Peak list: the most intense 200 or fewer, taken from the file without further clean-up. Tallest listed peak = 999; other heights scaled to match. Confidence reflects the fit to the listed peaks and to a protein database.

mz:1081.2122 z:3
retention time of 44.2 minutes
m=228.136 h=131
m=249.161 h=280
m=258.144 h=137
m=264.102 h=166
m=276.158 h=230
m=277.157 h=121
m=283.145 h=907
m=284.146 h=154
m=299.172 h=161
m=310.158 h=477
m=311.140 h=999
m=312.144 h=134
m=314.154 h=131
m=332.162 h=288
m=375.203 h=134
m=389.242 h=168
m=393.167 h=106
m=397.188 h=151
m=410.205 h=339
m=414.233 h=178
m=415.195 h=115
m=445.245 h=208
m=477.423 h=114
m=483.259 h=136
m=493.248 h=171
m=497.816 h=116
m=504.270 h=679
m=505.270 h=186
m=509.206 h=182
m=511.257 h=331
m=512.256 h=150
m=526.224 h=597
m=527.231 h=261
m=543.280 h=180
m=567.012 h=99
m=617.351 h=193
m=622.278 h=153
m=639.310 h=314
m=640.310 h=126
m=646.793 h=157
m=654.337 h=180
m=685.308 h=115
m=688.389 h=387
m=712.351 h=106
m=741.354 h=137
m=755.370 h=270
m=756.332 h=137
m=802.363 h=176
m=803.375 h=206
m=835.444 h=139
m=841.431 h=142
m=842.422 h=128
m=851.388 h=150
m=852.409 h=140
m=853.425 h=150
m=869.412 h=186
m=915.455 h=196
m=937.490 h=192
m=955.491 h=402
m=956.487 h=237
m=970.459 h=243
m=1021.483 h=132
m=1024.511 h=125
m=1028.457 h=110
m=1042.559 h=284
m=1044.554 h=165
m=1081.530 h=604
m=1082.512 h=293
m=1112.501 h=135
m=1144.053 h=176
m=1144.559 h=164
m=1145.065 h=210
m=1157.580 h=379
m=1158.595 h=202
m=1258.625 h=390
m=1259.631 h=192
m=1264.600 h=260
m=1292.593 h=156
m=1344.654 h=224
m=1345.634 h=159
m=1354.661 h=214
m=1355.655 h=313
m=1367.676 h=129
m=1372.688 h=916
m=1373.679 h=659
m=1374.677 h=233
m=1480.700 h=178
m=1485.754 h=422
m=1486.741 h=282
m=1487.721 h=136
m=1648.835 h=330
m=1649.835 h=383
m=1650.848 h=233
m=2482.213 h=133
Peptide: YFVTPSFLPGQNELYINTDK[Biotin]AIDLEK - 90%
Mass error: +2.9 ppm
Explained intensity: 59%
Stretches of unproven order: Y1-F2, P5-F7, P9-E13, E25-K26
Annotation: 311.140 -> b2, 1372.688 -> y10, 283.145 -> a2, 504.270 -> y4, 526.224 -> int(PGQNE), 1485.754 -> y11, 955.491 -> b8, 1258.625 -> y9, 688.389 -> y6, 1649.835 -> y12 M+1, 1157.580 -> y8, 410.205 -> b3, 511.257 -> b4, 1648.835 -> y12, 639.310 -> int(PGQNEL), 1355.655 -> y10-NH3, 332.162 -> int(PSF), 1042.559 -> y7, 249.161 -> int(LY-CO), 527.231 -> int(PGQNE) M+1, 956.487 -> b8 M+1, 1650.848 -> y12 M+2, 276.158 -> y2, 1354.661 -> y10-H2O, 1145.065 -> y18^2+ M+2, 445.245 -> int(FVTP), 617.351 -> y5, 937.490 -> b8-H2O, 1259.631 -> y9 M+1, 505.270 -> y4 M+1, 1480.700 -> b13, 1144.053 -> y18^2+, 493.248 -> b4-H2O, 389.242 -> y3, 1144.559 -> y18^2+ M+1, 284.146 -> a2 M+1, 512.256 -> b4 M+1, 258.144 -> y2-H2O, 483.259 -> a4, 312.144 -> b2 M+1, 228.136 -> int(IN), 842.422 -> b7, 640.310 -> int(PGQNEL) M+1, 277.157 -> int(LY)

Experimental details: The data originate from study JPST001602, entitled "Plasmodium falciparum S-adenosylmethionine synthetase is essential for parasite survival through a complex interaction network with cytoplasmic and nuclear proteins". Experimental condition: organism: Plasmodium falciparum; strain: NF54; extract: streptavidin pull-down of biotinylated proteins; method: nanoLC-MS/MS Orbitrap Exploris 480 DDA positive mode. Enzymatic digestion was performed using trypsin. Acquired with HCD fragmentation.